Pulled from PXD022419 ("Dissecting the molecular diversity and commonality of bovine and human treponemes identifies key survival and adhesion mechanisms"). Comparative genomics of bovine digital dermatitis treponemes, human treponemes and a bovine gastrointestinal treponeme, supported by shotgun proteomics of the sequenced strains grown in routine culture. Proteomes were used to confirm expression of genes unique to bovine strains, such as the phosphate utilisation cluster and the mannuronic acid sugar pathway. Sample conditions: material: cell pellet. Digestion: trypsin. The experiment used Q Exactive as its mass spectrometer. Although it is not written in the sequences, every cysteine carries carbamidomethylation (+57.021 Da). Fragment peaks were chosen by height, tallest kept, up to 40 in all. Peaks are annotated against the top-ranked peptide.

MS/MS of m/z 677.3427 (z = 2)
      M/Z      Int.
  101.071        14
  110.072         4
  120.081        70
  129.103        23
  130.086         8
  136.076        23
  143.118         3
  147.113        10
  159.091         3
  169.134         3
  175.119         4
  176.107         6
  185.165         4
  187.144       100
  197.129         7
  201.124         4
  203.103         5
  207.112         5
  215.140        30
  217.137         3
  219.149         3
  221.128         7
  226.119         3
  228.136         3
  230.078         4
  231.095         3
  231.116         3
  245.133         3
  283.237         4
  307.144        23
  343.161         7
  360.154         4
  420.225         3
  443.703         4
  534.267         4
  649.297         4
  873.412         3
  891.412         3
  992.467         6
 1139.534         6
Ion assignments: a2 at 187.144, imm F at 120.081, b2 at 215.140, y2 at 307.144, y1-H2O at 129.103, y1 at 147.113, y1-NH3 at 130.086, b2-H2O at 197.129, int LDN at 343.161, y9 at 1139.534, y8 at 992.467, int TE-CO at 203.103, y5 at 649.297, int DN at 230.078, y4 at 534.267, y3 at 420.225, y7-H2O at 873.412, y7 at 891.412, int TE at 231.095
Top candidate: TLFTELDNICK, probability 0.99
Formula: C59H96N14O20S
Explained intensity: 74%
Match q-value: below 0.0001
Residues the ladder does not order: T1-L2, E5-L6